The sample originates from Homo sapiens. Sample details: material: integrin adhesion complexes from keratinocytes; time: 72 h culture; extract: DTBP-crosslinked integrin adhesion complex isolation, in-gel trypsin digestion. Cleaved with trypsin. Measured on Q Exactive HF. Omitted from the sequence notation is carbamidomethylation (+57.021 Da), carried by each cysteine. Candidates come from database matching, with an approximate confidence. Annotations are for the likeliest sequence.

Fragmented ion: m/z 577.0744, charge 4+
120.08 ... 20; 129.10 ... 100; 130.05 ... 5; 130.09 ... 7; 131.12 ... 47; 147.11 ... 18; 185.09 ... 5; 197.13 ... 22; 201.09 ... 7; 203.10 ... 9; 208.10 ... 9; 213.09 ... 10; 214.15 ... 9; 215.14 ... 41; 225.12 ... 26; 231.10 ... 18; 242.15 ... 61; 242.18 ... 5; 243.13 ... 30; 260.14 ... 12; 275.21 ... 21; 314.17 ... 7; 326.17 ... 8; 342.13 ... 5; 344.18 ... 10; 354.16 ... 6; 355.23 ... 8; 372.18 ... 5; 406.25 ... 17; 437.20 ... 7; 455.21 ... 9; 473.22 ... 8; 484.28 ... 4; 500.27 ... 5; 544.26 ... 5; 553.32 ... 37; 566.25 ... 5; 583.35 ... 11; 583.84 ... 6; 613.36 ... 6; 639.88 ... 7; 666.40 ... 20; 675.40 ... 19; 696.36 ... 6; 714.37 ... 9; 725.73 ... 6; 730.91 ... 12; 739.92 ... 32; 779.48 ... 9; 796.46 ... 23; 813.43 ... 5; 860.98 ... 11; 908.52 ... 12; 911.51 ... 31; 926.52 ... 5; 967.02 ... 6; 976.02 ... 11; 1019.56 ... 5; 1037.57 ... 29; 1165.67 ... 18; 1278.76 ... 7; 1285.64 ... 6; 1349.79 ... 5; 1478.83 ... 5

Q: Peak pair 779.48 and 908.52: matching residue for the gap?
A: The observed gap, 129.04, agrees with the residue mass of glutamate (E), 129.04.

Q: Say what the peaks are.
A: imm F = 120.08, y1-H2O = 129.10, y1-NH3 = 130.09, y1 = 147.11, int EA = 201.09, int ET-CO = 203.10, int ET-H2O = 213.09, a2 = 214.15, int LE-CO = 215.14, b2-NH3 = 225.12, int ET = 231.10, b2 = 242.15, int LK = 242.18, int LE = 243.13, int MK = 260.14, y2 = 275.21, int IEA = 314.17, int LET-H2O = 326.17, int LET = 344.18, int EIE-H2O = 354.16, b3 = 355.23, int EIE = 372.18, y3 = 406.25, int LETE = 473.22, b4 = 484.28, int LKEE = 500.27, y4 = 553.32, y10++ = 639.88, y5 = 666.40, y11++ = 675.40, b6-H2O = 696.36, b6 = 714.37, y12-H2O++ = 730.91, y12++ = 739.92, y6 = 779.48, y13++ = 796.46, y14++ = 860.98, y7 = 908.52, y15++ = 911.51, y16-H2O++ = 967.02, y16++ = 976.02, y8-H2O = 1019.56, y8 = 1037.57, y9 = 1165.67, y10 = 1278.76, y11 = 1349.79, y12 = 1478.83

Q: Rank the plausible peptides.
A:
* LQLETEIEALKEELLFMKK, 0.99

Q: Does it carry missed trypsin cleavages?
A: The enzyme failed to cut after K11 and K18, giving a count of 2.

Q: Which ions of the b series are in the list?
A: b2, b3, b4 and b6.